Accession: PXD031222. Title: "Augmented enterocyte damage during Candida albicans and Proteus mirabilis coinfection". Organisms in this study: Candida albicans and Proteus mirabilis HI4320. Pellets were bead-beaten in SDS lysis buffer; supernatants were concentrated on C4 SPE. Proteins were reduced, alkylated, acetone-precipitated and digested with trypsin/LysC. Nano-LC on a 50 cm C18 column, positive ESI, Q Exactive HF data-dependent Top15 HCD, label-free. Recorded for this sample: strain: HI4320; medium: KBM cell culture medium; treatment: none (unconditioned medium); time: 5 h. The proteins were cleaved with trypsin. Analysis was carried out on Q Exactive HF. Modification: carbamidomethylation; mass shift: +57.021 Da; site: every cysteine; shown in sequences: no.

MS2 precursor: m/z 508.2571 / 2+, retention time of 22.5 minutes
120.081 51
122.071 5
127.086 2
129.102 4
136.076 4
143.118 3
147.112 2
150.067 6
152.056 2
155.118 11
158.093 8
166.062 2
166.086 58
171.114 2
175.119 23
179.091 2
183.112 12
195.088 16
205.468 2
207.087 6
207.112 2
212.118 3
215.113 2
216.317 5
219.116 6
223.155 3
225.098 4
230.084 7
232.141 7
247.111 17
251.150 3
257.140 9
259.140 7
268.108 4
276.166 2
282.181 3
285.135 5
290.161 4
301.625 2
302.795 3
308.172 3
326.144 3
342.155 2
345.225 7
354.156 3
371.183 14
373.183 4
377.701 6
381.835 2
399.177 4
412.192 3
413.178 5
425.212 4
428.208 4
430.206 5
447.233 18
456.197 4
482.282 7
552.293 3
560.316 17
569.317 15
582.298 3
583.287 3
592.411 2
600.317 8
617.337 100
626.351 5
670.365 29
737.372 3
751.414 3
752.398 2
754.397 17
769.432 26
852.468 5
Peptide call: GGFHGLGNTR
Confidence: 99%
Mods: none; Precursor error: +0.1 ppm; Explained intensity: 50%; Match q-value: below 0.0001; Source protein: GTPase Obg (obg, B4F2A8); Organism: Proteus mirabilis
Ions assigned: 617.337 is y6 | 120.081 is imm F | 175.119 is y1 | 447.233 is y4 | 754.397 is y7 | 560.316 is y5 | 195.088 is internal HG | 371.183 is a4 | 257.140 is internal FH-CO | 158.093 is y1-NH3 | 259.140 is y2-NH3 | 377.701 is y7++ | 430.206 is y4-NH3 | 285.135 is internal FH | 399.177 is b4 | 456.197 is b5 | 373.183 is y3-NH3 | 412.192 is b9-H2O++ | 737.372 is y7-NH3 | 308.172 is internal HGL | 143.118 is internal GL-CO | 276.166 is y2 | 171.114 is internal GL | 342.155 is internal GFH